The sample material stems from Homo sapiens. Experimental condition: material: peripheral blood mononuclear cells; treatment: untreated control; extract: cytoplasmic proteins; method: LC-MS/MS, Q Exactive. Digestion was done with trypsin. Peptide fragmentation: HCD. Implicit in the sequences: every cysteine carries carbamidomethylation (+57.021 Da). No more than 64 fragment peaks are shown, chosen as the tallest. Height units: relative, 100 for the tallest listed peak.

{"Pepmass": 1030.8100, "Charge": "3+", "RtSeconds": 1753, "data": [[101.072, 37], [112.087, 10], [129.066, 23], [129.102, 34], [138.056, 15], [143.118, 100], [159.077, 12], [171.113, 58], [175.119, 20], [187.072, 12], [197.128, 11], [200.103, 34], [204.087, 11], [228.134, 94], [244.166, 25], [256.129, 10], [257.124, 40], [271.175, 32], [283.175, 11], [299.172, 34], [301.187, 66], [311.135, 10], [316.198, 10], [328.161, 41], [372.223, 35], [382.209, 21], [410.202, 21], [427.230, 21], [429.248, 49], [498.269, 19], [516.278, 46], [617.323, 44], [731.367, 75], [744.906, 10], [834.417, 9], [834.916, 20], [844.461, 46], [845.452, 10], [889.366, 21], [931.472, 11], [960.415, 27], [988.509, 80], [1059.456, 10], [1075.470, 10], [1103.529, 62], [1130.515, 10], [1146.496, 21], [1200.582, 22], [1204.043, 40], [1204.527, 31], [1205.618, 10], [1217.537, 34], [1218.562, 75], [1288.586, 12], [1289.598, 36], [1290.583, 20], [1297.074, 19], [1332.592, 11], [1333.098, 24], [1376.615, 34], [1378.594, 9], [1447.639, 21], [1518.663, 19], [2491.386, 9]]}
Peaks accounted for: y2 at 244.166 | y3 at 301.187 | y4 at 372.223 | y5 at 429.248 | y6 at 516.278 | y7 at 617.323 | y8 at 731.367 | y9 at 844.461 | y10 at 931.472 | y11 at 988.509 | y12 at 1103.529 | y13 at 1218.562 | y14 at 1289.598 | y15 at 1376.615 | y16 at 1447.639 | y26^2+ at 1204.043 | y28^2+ at 1297.074 | y29^2+ at 1332.592 | b2 at 171.113 | b3 at 228.134 | b4 at 299.172 | b5 at 427.230 | b6 at 498.269 | b13 at 1200.582 | y1-H2O at 129.102 | y3-H2O at 283.175 | y28-NH3^2+ at 1288.586 | b5-NH3 at 410.202 | a2 at 143.118 | a4 at 271.175 | internal-GA at 129.066 | internal-AS at 159.077 | internal-EG at 187.072 | internal-AQ at 200.103 | internal-GAQ at 257.124 | internal-GAQA at 328.161 | immonium Q at 101.072 | immonium R-NH3 at 112.087 | y29^2+ isotope at 1333.098
Peptide call: AVGAQASVGSRSEGEGEAASADDGSLNTSGAGPK (0.99)
Modifications: none | Formula: C122H200N40O54 | Calculated mass: 3089.4134 Da | Error: -1.7 ppm | Bond coverage: 22 of 33 | Protein match: BRISC and BRCA1-A complex member 1 (BABAM1, Q9NWV8) | Residues: 38-71 | Species: Homo sapiens